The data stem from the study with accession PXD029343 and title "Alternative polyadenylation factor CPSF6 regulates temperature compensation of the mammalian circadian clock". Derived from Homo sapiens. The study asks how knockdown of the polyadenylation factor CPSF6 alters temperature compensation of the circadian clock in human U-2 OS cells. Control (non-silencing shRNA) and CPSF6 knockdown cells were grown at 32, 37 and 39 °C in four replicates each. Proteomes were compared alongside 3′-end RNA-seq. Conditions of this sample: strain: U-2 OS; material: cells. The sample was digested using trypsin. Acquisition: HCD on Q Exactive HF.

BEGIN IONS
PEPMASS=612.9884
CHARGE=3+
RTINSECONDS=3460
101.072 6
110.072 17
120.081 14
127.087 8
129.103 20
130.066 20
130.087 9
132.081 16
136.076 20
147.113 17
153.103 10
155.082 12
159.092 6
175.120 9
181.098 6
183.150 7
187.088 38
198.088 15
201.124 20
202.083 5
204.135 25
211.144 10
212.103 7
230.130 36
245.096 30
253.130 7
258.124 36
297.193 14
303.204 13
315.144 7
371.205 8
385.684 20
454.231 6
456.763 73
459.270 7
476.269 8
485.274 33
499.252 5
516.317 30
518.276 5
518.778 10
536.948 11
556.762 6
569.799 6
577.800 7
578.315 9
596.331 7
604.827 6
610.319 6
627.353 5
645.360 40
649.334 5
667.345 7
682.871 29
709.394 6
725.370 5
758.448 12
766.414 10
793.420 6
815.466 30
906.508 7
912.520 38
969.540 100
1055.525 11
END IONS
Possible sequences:
1. DIPM[+15.9949]PLVSSGVEHGNLR (90%)
Modified residues: oxidation on M4
Precursor error: +12.7 ppm
Intensity explained: 12%
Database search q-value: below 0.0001
Protein's organism: Homo sapiens
Observed mass: 1835.943 Da
Order not shown by the fragments: D1-I2, P3-M4, P5-L6, S8-V11, G14-L16
Peak labels:
175.120  y(1)
459.270  y(4)
596.331  y(5)
725.370  y(6)
1055.525  y(10)
577.800  y(11)++
682.871  y(13)++
536.948  y(15)+++
201.124  a(2)
110.072  imm. H
Probable second peptide in the scan: AWGPGLEGGVVGK, charge 2, m/z 613.83; its peaks: y(1) 147.113, y(2) 204.135, b(2) 258.124, y(3) 303.204, b(3) 315.144, y(6) 516.317, y(7) 645.360, y(8) 758.448, y(9) 815.466, y(10) 912.520, y(11) 969.540